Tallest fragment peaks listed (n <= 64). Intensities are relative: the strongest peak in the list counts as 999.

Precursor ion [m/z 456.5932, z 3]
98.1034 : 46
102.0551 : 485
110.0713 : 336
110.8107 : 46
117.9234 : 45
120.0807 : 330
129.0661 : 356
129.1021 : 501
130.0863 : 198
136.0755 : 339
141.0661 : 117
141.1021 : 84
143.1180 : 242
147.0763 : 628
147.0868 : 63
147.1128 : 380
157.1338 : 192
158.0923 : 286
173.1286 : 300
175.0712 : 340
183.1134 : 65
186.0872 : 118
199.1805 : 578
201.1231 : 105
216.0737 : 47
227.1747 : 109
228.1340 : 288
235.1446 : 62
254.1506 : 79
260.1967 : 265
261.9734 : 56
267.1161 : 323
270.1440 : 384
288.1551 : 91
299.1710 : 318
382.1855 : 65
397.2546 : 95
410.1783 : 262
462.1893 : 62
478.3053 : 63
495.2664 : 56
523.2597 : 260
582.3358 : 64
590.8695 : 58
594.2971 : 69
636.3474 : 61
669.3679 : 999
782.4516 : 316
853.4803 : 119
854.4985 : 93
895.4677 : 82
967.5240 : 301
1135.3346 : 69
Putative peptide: SSLINALSNAHLK
Reliability: 0.99
Molecular formula: C59H102N18O19; Calculated monoisotopic mass: 1366.7569 Da; Error: +0.7 ppm; Explained intensity: 50%; Cleavages seen: 10 of 12; Protein match: Fe(2+) transporter FeoB (feoB, O25396); Protein's organism: Helicobacter pylori
Peaks accounted for:
110.0713  immonium H
129.1021  y1-18
130.0863  y1-17
147.0763  a2
147.1128  y1
175.0712  b2
260.1967  y2
270.1440  b3-18
288.1551  b3
299.1710  int. INA
397.2546  y3
410.1783  int. SNAH
582.3358  y5
669.3679  y6
782.4516  y7
853.4803  y8
967.5240  y9

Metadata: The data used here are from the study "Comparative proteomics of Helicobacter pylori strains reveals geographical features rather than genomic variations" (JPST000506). Experimental condition: organism: Helicobacter pylori. The peptides result from digestion with trypsin.